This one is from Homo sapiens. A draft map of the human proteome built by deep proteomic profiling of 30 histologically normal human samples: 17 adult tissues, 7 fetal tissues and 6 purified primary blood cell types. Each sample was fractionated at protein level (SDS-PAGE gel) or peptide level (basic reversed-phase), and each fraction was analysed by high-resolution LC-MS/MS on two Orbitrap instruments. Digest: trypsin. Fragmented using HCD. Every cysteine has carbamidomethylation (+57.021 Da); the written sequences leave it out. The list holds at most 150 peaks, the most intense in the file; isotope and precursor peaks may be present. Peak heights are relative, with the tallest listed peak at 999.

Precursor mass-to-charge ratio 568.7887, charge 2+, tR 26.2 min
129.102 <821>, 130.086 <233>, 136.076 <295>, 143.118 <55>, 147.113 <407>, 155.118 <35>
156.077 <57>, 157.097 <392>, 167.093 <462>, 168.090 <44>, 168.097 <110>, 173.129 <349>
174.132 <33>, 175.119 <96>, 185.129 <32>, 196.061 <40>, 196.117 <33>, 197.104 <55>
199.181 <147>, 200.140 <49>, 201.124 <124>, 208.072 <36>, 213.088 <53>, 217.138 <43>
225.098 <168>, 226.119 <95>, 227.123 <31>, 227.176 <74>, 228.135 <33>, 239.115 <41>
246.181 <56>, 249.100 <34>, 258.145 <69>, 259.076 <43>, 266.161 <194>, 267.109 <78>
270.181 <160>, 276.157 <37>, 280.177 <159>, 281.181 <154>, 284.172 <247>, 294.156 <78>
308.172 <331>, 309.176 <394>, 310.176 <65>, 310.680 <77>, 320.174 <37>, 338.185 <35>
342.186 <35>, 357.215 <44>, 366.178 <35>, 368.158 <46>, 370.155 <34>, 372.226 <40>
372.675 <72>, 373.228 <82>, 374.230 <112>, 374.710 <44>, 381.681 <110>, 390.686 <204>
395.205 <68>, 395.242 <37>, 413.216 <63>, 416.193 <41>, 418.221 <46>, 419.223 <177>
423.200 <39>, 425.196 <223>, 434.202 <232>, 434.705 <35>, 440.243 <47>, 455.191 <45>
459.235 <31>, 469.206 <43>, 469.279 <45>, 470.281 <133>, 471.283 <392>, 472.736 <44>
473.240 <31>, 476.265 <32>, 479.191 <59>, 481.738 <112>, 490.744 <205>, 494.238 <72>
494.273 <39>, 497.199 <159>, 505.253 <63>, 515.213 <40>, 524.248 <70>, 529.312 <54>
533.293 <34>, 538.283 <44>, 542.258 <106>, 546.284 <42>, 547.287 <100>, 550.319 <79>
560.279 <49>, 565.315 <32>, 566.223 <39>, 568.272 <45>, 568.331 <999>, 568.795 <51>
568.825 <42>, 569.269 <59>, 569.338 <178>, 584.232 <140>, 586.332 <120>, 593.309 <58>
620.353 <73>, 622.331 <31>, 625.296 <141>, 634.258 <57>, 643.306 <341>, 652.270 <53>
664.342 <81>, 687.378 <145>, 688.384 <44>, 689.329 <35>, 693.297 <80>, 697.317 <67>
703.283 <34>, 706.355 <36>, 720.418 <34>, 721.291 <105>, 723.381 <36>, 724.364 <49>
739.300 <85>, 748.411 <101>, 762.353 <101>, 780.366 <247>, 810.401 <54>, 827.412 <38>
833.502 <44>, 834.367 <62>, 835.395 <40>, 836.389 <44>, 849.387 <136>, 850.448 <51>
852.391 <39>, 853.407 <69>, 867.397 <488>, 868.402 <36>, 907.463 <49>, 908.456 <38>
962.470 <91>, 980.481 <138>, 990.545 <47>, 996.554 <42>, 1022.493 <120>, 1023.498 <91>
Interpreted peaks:
m/z 129.102: a1+
m/z 130.086: y1-NH3+
m/z 147.113: y1+
m/z 157.097: b1+
m/z 173.129: int LS-CO
m/z 174.132: int LS-CO isotope
m/z 197.104: int SH-CO
m/z 201.124: int LS
m/z 225.098: int SH
m/z 239.115: int HT
m/z 249.100: int EH-H2O
m/z 266.161: y2-H2O+
m/z 267.109: int EH
m/z 270.181: b2+
m/z 284.172: y2+
m/z 320.174: int LSH-H2O
m/z 338.185: int LSH
m/z 357.215: b3+
m/z 368.158: int HTE
m/z 381.681: y6-H2O++
m/z 390.686: y6++
m/z 395.205: y3-H2O+
m/z 413.216: y3+
m/z 425.196: y7-H2O++
m/z 434.202: y7++
m/z 434.705: y7++ isotope
m/z 455.191: int SHTE
m/z 476.265: b4-H2O+
m/z 481.738: y8-H2O++
m/z 490.744: y8++
m/z 494.273: b4+
m/z 497.199: int HTEE
m/z 524.248: y4-H2O+
m/z 542.258: y4+
m/z 560.279: parent-NH3++
m/z 625.296: y5-H2O+
m/z 643.306: y5+
m/z 706.355: b6-H2O+
m/z 724.364: b6+
m/z 762.353: y6-H2O+
m/z 780.366: y6+
m/z 835.395: b7-H2O+
m/z 849.387: y7-H2O+
m/z 853.407: b7+
m/z 867.397: y7+
m/z 868.402: y7+ isotope
m/z 962.470: y8-H2O+
m/z 980.481: y8+
Top hit: (carb)-ILSHTEEHK [near certain, 99%]
PTMs: carbamylation on the N-terminus | Chemical formula: C48H77N15O17 | Share of listed intensity explained: 44% | Cleavages seen: 8 of 8 | Protein's organism: Homo sapiens | Order not fixed by the main ion series: none